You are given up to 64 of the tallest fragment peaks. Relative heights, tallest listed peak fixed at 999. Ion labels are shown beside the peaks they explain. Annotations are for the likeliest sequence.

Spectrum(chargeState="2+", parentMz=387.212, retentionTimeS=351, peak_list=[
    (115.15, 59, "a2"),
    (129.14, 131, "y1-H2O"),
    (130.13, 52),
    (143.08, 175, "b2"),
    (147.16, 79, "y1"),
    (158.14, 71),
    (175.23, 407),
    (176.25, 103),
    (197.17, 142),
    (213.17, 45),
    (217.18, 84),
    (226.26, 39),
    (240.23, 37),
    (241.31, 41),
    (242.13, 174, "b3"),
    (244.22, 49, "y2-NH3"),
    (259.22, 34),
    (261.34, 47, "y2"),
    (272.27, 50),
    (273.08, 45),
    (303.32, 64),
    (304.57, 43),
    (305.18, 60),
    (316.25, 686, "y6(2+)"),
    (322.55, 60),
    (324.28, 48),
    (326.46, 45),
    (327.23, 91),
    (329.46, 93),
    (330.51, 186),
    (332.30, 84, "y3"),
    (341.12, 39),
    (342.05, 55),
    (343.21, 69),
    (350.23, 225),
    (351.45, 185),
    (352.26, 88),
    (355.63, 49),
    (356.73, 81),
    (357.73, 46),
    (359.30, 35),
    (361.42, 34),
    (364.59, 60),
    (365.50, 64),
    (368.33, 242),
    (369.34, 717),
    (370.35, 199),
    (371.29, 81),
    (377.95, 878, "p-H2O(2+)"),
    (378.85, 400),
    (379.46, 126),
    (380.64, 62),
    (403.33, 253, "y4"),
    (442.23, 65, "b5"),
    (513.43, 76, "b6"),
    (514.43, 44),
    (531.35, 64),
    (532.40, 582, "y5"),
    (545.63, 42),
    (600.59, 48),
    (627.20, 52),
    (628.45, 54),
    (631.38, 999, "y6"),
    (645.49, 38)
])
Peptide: AAVEAANK (prob. 99%)
Modified residues: none
Formula: C32H56N10O12
Theoretical neutral mass: 772.4079 Da
Intensity explained: 46%
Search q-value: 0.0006
Measured neutral mass: 772.409 Da

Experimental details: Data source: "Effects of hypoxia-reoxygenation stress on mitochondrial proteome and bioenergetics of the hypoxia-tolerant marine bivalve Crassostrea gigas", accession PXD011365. The sample derives from Magallana gigas. The sample: material: gill mitochondria. Protease: trypsin. These are CID spectra. Expect fragment mass errors of up to 0.5 m/z.